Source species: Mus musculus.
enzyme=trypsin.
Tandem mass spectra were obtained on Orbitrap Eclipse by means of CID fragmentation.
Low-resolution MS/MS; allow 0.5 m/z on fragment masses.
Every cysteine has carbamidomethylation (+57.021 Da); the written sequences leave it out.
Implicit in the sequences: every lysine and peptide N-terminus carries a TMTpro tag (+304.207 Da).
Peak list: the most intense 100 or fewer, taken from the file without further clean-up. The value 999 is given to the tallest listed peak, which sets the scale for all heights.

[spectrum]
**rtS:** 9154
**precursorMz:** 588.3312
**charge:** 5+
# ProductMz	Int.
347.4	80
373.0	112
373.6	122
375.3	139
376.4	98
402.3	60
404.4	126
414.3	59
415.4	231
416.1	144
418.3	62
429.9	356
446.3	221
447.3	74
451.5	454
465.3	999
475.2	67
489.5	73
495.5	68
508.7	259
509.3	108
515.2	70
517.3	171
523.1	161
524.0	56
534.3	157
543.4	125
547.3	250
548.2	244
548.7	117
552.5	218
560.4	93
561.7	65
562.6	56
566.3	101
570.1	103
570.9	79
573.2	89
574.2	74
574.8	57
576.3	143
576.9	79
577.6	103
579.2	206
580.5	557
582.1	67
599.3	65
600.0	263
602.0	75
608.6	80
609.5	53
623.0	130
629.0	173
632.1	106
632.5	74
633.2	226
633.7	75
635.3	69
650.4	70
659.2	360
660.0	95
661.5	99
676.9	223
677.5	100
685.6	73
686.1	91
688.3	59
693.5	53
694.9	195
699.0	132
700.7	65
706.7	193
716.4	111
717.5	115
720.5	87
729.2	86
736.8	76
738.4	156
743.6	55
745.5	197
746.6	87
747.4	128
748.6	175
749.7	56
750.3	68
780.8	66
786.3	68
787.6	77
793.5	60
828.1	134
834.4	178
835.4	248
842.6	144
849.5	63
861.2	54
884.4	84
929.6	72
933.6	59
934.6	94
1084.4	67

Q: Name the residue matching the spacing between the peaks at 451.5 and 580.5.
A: The gap amounts to 129.0; the matching residue is glutamate (E) at residue mass 129.0.

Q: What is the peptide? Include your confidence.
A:
1. VVELLADIVQNSSLEDSQIEK (0.99)

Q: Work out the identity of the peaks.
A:
m/z 404.4: b1
m/z 429.9: b5^2
m/z 451.5: y1
m/z 465.3: b6^2
m/z 580.5: y2
m/z 632.5: b3
m/z 693.5: y3
m/z 720.5: y10^2
m/z 745.5: b4
m/z 746.6: b4 M+1
m/z 793.5: b12^2
m/z 929.6: b6

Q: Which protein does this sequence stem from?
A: Cytochrome b-c1 complex subunit 1, mitochondrial (Uqcrc1, Q9CZ13), residues 143 to 163.

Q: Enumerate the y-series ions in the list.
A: y1, y2, y3 and y10.

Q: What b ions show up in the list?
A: b1, b3, b4, b5, b6 and b12.

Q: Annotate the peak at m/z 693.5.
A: m/z 693.5 is y3: the last 3 residues (IEK), charge 1+.